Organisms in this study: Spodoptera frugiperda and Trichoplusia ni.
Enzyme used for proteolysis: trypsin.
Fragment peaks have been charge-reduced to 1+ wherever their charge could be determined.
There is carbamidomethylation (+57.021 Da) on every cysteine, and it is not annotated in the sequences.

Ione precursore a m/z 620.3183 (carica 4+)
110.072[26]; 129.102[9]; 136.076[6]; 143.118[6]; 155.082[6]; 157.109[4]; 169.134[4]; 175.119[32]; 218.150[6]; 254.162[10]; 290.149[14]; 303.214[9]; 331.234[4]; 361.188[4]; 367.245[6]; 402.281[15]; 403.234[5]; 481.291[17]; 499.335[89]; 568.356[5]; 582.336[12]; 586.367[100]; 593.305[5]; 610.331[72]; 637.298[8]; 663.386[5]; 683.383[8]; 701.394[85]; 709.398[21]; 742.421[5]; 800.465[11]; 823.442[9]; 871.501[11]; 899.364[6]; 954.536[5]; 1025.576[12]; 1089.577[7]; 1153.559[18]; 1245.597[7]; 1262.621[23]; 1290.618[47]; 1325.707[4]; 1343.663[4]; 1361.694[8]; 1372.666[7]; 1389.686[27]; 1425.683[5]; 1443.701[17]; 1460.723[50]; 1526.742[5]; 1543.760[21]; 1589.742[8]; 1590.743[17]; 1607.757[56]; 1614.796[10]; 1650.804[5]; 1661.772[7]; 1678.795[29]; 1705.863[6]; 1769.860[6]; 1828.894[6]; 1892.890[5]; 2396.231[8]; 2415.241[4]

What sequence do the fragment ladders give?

Neutral mass 2477.244 Da (precursor m/z 620.3183, 4+).

y ions: C-terminus first, starting mass water plus a proton (19.018):
y1 175.119: +156.101 = R
y2 303.214: +128.095 = K
y3 402.281: +99.067 = V
y4 499.335: +97.054 = P
y5 586.367: +87.032 = S
y6 701.394: +115.027 = D
y7 800.465: +99.071 = V
y8 871.501: +71.036 = A
y10 1089.577: +218.076 = a gap that may be A + M(+15.99), or M + S (this step gives no order)
y12 1325.707: +236.130 = a gap that may be H + V (this step gives no order)
y? 1769.860: +444.153 = an unread stretch
Step from the final y ion to the whole peptide (MH+): 708.39 = an unread stretch

Start at 1.007 (a proton) and follow the b series from the N-terminus:
b2 254.162: +253.155 = a gap that may be P + R (this step gives no order)
b3 367.245: +113.083 = L/I
b4 481.291: +114.046 = N
b5 610.331: +129.040 = E
b6 709.398: +99.067 = V
b7 823.442: +114.044 = N
b? 1153.559: +330.117 = an unread stretch
b? 1290.618: +137.059 = H
b? 1389.686: +99.068 = V
b? 1460.723: +71.037 = A
b? 1607.757: +147.034 = M(+15.99)
b? 1678.795: +71.038 = A
b? 1892.890: +214.095 = a gap that may be D + V (this step gives no order)

Sequence with mass gaps: (253.155 Da)LNEVN(330.117 Da)HVAM(ox)AVDSPVKR. L = Leu or Ile.

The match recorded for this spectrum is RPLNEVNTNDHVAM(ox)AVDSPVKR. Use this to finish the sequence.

253.155: RP, 253.154 by calculation
330.117: TND, 330.118 by calculation
Its calculated mass is 2477.245 Da, and the precursor gives 2477.244.

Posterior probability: 0.99
Peaks accounted for:
mz,ion
586.367,y5+
499.335,y4+
701.394,y6+
610.331,b5+
1607.757,b14+
1460.723,b13+
1290.618,b11+
175.119,y1+
1678.795,b15+
1389.686,b12+
110.072,imm H
1262.621,a11+
709.398,b6+
1543.760,b14-CH4SO+
1153.559,b10+
481.291,b4+
1443.701,b13-NH3+
1590.743,b14-NH3+
402.281,y3+
1025.576,y10-CH4SO+
582.336,a5+
800.465,y7+
871.501,y8+
1614.796,b15-CH4SO+
254.162,b2+
823.442,b7+
303.214,y2+
683.383,y6-H2O+
637.298,b11-NH3++
1361.694,a12+
1589.742,b14-H2O+
1372.666,b12-NH3+
1089.577,y10+
1661.772,b15-NH3+
1828.894,b17-CH4SO+
367.245,b3+
1705.863,y16-CH4SO+
1769.860,y16+
1650.804,a15+
1892.890,b17+
568.356,y5-H2O+
954.536,y9-CH4SO+
1325.707,y12+
157.109,y1-H2O+